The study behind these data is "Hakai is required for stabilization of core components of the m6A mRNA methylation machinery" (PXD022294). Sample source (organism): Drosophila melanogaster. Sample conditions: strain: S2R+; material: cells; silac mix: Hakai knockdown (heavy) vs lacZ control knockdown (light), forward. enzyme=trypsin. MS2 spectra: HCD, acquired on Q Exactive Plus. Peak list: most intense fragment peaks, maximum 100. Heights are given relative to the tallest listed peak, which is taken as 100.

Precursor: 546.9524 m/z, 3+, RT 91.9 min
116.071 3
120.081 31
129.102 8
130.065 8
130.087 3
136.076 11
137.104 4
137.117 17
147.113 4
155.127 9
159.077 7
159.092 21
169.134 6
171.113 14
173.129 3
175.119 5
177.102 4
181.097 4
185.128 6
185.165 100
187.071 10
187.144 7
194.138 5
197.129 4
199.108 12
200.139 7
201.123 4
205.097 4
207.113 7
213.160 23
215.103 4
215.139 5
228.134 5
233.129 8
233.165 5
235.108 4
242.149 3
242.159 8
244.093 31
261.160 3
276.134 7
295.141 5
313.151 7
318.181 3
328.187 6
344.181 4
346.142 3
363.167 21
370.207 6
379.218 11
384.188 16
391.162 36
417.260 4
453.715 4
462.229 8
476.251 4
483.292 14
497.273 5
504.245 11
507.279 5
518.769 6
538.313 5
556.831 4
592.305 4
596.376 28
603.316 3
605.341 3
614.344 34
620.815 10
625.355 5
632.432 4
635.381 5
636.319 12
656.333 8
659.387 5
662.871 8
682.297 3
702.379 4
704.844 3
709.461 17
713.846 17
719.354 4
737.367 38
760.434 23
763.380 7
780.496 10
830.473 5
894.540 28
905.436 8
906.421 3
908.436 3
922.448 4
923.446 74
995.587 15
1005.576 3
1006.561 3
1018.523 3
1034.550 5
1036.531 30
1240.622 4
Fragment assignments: 120.081 -> imm F; 137.117 -> y1-H2O; 155.127 -> y1; 159.077 -> int(DA-CO); 159.092 -> imm W; 177.102 -> int(GF-CO); 185.165 -> a2; 187.071 -> int(DA); 205.097 -> int(GF); 213.160 -> b2; 215.103 -> int(VD); 233.165 -> int(FI-CO); 242.159 -> y2; 244.093 -> int(DAG); 261.160 -> int(FI); 276.134 -> int(AGF); 318.181 -> int(GFI); 328.187 -> b3; 379.218 -> y3; 391.162 -> int(DAGF); 453.715 -> y7-NH3^2+; 462.229 -> y7^2+; 507.279 -> y4; 518.769 -> y8^2+; 592.305 -> y9^2+; 603.316 -> b6; 620.815 -> y10^2+; 636.319 -> y5; 656.333 -> y11^2+; 704.844 -> y12-H2O^2+; 713.846 -> y12^2+; 719.354 -> y6-H2O; 737.367 -> y6; 763.380 -> y13^2+; 905.436 -> y7-H2O; 906.421 -> y7-NH3; 923.446 -> y7; 1018.523 -> y8-H2O; 1036.531 -> y8; 1240.622 -> y10
Putative peptide: LVDAGFIWTEQHSK[Label:13C(6)15N(2)]
Est. probability: 99%
Chemical formula: C69[13C]6H111N17[15N]2O22
Theoretical neutral mass: 1637.8293 Da
Mass error: +3.7 ppm
Cleavages seen: 13 of 13
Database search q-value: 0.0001
Measured neutral mass: 1637.835 Da